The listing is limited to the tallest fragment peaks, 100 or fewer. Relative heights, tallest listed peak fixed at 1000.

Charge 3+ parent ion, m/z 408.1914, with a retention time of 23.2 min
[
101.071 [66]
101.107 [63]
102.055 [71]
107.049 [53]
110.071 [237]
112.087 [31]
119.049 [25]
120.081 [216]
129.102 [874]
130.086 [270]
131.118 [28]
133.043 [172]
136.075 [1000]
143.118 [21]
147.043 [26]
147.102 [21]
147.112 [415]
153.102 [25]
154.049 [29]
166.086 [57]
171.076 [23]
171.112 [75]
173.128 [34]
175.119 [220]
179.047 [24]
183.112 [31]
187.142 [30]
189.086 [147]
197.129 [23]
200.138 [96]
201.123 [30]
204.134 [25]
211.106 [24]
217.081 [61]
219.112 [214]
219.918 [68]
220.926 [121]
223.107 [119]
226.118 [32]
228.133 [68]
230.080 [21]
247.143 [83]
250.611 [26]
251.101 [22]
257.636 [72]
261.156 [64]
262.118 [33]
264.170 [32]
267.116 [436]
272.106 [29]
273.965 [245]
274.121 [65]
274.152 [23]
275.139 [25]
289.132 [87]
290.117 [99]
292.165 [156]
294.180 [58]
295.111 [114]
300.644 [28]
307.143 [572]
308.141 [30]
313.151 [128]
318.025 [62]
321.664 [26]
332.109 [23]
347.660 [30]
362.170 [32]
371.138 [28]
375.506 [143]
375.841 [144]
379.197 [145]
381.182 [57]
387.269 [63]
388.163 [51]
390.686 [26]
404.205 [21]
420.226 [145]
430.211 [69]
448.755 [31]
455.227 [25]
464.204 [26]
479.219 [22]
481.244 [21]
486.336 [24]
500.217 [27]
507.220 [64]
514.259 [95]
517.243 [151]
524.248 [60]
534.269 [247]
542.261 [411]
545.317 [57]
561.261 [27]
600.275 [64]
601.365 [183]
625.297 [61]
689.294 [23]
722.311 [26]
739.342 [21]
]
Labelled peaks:
ion	m/z
a(1)	101.107
y(1)-H2O	129.102
y(1)-NH3	130.086
imm. C(cam)	133.043
imm. Y	136.075
y(1)	147.112
a(2)	264.170
b(2)-H2O	274.152
b(2)-NH3	275.139
y(2)-H2O	289.132
y(2)-NH3	290.117
b(2)	292.165
y(2)	307.143
b(3)-NH3	362.170
b(3)	379.197
internal NIC[Carbamidomethyl]	388.163
y(3)	420.226
y(4)-NH3	517.243
b(4)-H2O	524.248
y(4)	534.269
b(4)	542.261
b(5)-CH4SO	625.297
b(5)	689.294
b(6)-CH4SO	739.342
ID: KYSYM[Oxidation]NIC[Carbamidomethyl]K
Confidence in the match: 0.99
Other possibilities: none
Formula: C53H83N13O16S2
Calculated mass: 1221.5522 Da
Precursor mass error: +0.1 ppm
Residues whose order the peaks leave open: K1-Y2

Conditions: Source organism: Homo sapiens. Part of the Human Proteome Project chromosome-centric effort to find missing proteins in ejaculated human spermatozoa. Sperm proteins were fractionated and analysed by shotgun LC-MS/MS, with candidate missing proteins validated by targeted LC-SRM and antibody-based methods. Conditions of this sample: material: ejaculated spermatozoa. Proteolytic enzyme: trypsin. The experiment used HCD for fragmentation.